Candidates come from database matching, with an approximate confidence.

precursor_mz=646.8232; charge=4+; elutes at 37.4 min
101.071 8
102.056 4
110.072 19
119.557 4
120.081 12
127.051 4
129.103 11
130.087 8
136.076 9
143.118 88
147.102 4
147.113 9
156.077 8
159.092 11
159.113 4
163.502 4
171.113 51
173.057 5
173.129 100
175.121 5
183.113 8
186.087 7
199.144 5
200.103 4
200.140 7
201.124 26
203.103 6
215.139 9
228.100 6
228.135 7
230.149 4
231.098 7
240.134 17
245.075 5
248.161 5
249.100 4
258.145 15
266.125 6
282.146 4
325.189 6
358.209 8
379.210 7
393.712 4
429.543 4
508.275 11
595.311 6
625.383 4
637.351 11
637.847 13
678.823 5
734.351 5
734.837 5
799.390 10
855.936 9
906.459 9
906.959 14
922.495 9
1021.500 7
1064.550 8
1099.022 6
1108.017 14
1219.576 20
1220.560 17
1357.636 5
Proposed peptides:
1. AVSLGDTETLIQHPASMTHSPYTK (very strong, 99%)
Mods: none; Elemental formula: C112H178N30O38S; Mass error: -0.1 ppm; Explained intensity: 70%; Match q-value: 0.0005; Neutral mass: 2583.264 Da; Residues the ladder does not order: A1-V2, L4-D6, T7-E8, I11-Q12, P14-H19, P21-Y22
Ion assignments:
101.071 8 imm Q
102.056 4 imm E
110.072 19 imm H
119.557 4 unassigned
120.081 12 unassigned
127.051 4 unassigned
129.103 11 y1-H2O
130.087 8 y1-NH3
136.076 9 imm Y
143.118 88 a2
147.102 4 unassigned
147.113 9 y1
156.077 8 unassigned
159.092 11 unassigned
159.113 4 unassigned
163.502 4 unassigned
171.113 51 b2
173.057 5 int. GD
173.129 100 int. SL-CO
175.121 5 unassigned
183.113 8 int. SL-H2O
186.087 7 unassigned
199.144 5 unassigned
200.103 4 unassigned
200.140 7 unassigned
201.124 26 int. SL
203.103 6 int. TE-CO
215.139 9 int. TL
228.100 6 unassigned
228.135 7 unassigned
230.149 4 a3
231.098 7 int. TE
240.134 17 b3-H2O
245.075 5 unassigned
248.161 5 y2
249.100 4 unassigned
258.145 15 b3
266.125 6 int. QH
282.146 4 unassigned
325.189 6 unassigned
358.209 8 unassigned
379.210 7 int. IQH
393.712 4 unassigned
429.543 4 unassigned
508.275 11 y4
595.311 6 y5
625.383 4 unassigned
637.351 11 unassigned
637.847 13 unassigned
678.823 5 y12²⁺
734.351 5 unassigned
734.837 5 unassigned
799.390 10 y14²⁺
855.936 9 y15²⁺
906.459 9 y16²⁺
906.959 14 y16²⁺ M+1
922.495 9 unassigned
1021.500 7 y18²⁺
1064.550 8 unassigned
1099.022 6 y20-NH3²⁺
1108.017 14 unassigned
1219.576 20 y11
1220.560 17 unassigned
1357.636 5 unassigned

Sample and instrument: The peptides come from proteins digested with trypsin. Tandem mass spectra were obtained on Q Exactive HF by means of HCD fragmentation.